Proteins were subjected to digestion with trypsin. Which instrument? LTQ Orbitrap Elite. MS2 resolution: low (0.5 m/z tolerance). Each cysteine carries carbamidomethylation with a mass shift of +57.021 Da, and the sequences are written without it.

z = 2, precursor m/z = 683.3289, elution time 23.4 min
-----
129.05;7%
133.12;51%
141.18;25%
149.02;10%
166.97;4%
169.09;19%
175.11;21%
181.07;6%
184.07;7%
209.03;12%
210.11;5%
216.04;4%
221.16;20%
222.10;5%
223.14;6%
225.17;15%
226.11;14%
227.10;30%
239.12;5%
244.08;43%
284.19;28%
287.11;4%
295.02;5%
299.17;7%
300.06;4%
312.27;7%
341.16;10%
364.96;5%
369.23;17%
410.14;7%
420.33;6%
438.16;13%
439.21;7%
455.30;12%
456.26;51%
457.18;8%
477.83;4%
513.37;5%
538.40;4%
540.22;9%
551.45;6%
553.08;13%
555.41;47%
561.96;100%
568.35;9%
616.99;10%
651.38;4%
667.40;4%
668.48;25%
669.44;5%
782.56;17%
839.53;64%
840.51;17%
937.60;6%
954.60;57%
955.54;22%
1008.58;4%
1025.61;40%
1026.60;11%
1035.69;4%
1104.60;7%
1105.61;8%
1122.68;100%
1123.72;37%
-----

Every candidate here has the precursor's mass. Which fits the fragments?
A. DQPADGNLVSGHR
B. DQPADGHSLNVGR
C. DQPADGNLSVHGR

A

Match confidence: very high, 99%
Matched peaks: y1 +R 175.11 | y2 +H 312.27 | y3 +G 369.23 | y4 +S 456.26 | y5 +V 555.41 | y6 +L 668.48 | y7 +N 782.56 | y8 +G 839.53 | y8++ 420.33 | y9 +D 954.60 | y9++ 477.83 | y10 +A 1025.61 | y10++ 513.37 | y11 +P 1122.68 | y11++ 561.96 | b2 +DQ 244.08 | b3 +P 341.16 | y5-NH3 538.40 | y6-NH3 651.38 | y9-NH3 937.60 | y10-NH3 1008.58 | y11-H2O 1104.60 | y11-NH3 1105.61 | y11-H2O++ 553.08 | y12-H2O++ 616.99 | b2-NH3 227.10 | a2 216.04 | y4 isotope 457.18 | y6 isotope 669.44 | y8 isotope 840.51 | y9 isotope 955.54 | y10 isotope 1026.60 | y11 isotope 1123.72